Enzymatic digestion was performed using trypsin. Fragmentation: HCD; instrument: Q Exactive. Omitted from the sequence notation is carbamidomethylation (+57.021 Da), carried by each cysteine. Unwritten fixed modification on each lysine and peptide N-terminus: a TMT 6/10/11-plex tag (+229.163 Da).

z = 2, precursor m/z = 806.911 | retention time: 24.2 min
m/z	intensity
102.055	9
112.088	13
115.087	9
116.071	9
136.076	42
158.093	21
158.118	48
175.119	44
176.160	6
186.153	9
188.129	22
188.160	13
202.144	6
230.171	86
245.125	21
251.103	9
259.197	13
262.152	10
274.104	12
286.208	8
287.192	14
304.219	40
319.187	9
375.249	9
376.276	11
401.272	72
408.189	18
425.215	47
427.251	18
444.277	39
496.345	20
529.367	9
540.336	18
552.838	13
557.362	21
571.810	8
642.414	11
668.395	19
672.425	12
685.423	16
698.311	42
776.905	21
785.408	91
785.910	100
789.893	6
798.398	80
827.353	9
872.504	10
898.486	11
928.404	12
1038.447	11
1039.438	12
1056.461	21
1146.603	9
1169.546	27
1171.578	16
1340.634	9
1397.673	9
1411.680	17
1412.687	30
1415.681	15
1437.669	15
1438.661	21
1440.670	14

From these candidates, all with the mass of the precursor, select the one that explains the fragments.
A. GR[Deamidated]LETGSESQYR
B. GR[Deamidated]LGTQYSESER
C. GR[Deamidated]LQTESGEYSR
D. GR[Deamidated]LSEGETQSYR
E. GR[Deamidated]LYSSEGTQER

GR[Deamidated]LQTESGEYSR (C).

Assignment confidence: 90%
Explained peaks: 175.119 y1 | 262.152 y2 | 425.215 y3 | 698.311 y6 | 827.353 y7 | 928.404 y8 | 1056.461 y9 | 1169.546 y10 | 287.192 b1 | 444.277 b2 | 557.362 b3 | 685.423 b4 | 158.093 y1-NH3 | 245.125 y2-NH3 | 408.189 y3-NH3 | 1038.447 y9-H2O | 1039.438 y9-NH3 | 427.251 b2-NH3 | 540.336 b3-NH3 | 668.395 b4-NH3 | 898.486 b6-NH3 | 1171.578 b9-NH3 | 259.197 a1 | 529.367 a3 | 798.398 p-NH3++ | 251.103 internal YS | 274.104 internal ESG | 102.055 imm. E | 112.088 imm. R-NH3 | 136.076 imm. Y | 230.171 whole tag